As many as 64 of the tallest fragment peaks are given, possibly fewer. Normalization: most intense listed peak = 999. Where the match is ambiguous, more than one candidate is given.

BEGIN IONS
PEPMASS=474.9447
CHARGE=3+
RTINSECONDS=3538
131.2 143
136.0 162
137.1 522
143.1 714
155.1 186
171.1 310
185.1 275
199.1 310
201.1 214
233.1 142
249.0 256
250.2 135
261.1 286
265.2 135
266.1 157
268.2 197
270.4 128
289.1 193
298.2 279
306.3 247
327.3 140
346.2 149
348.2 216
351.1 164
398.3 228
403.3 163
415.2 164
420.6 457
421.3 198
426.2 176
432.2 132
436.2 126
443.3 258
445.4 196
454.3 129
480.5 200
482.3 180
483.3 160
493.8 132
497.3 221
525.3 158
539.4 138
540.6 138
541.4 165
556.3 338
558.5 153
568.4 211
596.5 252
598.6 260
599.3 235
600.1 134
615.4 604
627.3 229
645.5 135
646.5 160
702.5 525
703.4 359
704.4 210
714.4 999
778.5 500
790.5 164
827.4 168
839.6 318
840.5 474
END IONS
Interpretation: VVVVQAISALC(cam)QK(+8) - 99%
Modifications: carbamidomethylation on C11 and a heavy SILAC label on K13 | Elemental formula: C56[13C]6H111N15[15N]2O18S | Monoisotopic mass: 1421.8156 Da | Mass error: -2.3 ppm | Intensity explained: 30% | Observed mass: 1421.812 Da
Annotation:
y1-H2O: 137.1
y1: 155.1
a2: 171.1
b2: 199.1
y2-H2O: 265.2
b3: 298.2
y3-NH3: 426.2
y3: 443.3
b5: 525.3
y4: 556.3
b6: 596.5
y5: 627.3
y6: 714.4
b8-H2O: 778.5
y7: 827.4

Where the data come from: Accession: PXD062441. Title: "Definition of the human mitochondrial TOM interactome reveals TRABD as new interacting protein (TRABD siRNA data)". The sample was obtained from Homo sapiens. Experimental condition: strain: HEK293 Flp-In T-REx; material: whole cell lysate; medium: SILAC DMEM high glucose with 10% dialyzed FBS; time: 72 h after siRNA transfection; silac mix: TRABD siRNA versus non-targeting siRNA. Proteolysis was carried out with trypsin. Run on Orbitrap Ascend, fragmented with HCD. Fragment masses are of low resolution, good to about 0.5 m/z.